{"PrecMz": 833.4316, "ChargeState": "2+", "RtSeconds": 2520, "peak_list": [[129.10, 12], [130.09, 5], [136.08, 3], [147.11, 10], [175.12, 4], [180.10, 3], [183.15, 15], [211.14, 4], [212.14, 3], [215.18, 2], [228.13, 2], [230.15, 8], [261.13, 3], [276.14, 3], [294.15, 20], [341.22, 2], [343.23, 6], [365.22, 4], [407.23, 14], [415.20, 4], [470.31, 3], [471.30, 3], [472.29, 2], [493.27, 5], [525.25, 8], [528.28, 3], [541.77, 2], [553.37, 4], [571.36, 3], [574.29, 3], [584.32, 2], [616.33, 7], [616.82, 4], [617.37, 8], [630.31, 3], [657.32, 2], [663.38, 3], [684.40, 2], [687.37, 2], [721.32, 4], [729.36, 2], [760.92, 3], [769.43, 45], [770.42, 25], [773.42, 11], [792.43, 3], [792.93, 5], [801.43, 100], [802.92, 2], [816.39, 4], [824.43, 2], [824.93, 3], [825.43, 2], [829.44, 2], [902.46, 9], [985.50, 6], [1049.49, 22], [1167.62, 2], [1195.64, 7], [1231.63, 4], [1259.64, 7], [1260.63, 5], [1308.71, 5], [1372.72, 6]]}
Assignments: y1 at 147.11 | y2 at 294.15 | y3 at 407.23 | y5 at 617.37 | b4 at 470.31 | b5 at 571.36 | b7 at 773.42 | b8 at 902.46 | b9 at 1049.49 | b9(2+) at 525.25 | b11 at 1259.64 | b12 at 1372.72 | y1-18 at 129.10 | y1-17 at 130.09 | y2-64 at 230.15 | y3-64 at 343.23 | y5-64 at 553.37 | b9-64 at 985.50 | b11-64 at 1195.64 | b12-64 at 1308.71 | a11 at 1231.63 | p-64(2+) at 801.43 | p-18(2+) at 824.43 | p-18(2+) 13C at 824.93
Top candidate: RVTITSDEM[+15.9949]PILM[+15.9949]K (0.99)
Modified residues: oxidation on M9 and oxidation on M13
Monoisotopic mass: 1664.8477 Da
Precursor mass error: +0.6 ppm
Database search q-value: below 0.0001
Protein's organism: Ectocarpus siliculosus
Neutral mass: 1664.849 Da
Residues whose order the peaks leave open: R1-I4, S6-D7, P10-I11

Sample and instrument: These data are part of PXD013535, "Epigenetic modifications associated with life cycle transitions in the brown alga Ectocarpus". The sample was obtained from Ectocarpus siliculosus. The sample: strain: Ec32; material: histones from isolated nuclei; extract: acid-extracted histones, SDS-PAGE gel band, protease digest. Proteins were cut into peptides with trypsin. MS/MS on Q Exactive HF-X, fragmentation by HCD.